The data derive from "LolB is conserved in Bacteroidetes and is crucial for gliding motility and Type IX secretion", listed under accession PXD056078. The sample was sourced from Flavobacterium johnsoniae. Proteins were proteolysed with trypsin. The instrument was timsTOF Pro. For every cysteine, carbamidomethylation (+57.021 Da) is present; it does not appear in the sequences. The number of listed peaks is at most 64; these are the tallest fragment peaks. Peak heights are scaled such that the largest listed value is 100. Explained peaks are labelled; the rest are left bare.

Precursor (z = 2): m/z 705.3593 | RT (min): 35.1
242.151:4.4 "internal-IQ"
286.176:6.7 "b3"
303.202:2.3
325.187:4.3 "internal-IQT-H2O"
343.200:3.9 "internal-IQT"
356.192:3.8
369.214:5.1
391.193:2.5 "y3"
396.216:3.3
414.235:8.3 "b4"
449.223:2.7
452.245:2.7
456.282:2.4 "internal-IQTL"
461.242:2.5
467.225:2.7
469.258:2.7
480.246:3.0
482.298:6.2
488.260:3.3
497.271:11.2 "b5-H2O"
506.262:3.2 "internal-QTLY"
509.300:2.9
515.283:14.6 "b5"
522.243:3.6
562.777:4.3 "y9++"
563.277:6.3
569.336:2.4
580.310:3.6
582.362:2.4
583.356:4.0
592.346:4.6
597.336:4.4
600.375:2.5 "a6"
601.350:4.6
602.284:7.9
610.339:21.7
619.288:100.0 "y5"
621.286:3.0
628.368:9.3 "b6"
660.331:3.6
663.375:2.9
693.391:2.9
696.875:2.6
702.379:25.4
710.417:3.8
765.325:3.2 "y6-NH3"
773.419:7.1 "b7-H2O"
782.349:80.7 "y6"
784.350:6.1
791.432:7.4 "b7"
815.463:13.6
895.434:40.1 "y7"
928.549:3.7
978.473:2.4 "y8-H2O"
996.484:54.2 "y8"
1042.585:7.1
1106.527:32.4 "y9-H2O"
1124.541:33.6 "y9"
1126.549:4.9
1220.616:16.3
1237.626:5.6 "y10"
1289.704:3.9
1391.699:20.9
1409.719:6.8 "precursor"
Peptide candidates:
1. TAIQTLYPMTDR, probability 0.99
Mods: none
Calculated monoisotopic mass: 1408.7021 Da
Share of listed intensity explained: 66%
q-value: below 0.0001
Protein's organism: Flavobacterium johnsoniae
Precursor neutral mass: 1408.704 Da